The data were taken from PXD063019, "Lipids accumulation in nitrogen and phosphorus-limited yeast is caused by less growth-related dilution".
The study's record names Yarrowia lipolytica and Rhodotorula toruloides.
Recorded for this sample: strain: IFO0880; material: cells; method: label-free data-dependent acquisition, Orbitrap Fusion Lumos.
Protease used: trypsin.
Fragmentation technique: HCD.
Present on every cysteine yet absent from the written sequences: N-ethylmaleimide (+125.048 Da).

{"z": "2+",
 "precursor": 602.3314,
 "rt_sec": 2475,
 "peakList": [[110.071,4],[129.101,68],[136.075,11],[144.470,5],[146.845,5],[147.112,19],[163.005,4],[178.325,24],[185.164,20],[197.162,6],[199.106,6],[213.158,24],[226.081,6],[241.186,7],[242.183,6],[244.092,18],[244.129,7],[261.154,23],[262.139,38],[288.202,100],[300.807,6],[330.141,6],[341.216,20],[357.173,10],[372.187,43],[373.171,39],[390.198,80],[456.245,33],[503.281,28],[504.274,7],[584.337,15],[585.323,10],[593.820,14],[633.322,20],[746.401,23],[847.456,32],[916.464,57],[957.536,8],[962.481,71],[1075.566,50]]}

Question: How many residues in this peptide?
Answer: Number of residues: 10.

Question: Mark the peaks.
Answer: 288.202 y2 +LR; 504.274 y4 +TD; 633.322 y5 +E; 746.401 y6 +L; 847.456 y7 +T; 962.481 y8 +D; 1075.566 y9 +L; 242.183 b2 +KL; 916.464 b8; 593.820 precursor-NH3^2

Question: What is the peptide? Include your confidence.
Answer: {"KLDTLETDLR": "99%"}

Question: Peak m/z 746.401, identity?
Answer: The ion y6 gives the peak at m/z 746.401; it corresponds to the last 6 residues (LETDLR), charge 1+.

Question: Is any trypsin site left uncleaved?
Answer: Number missed: 1, directly after K1.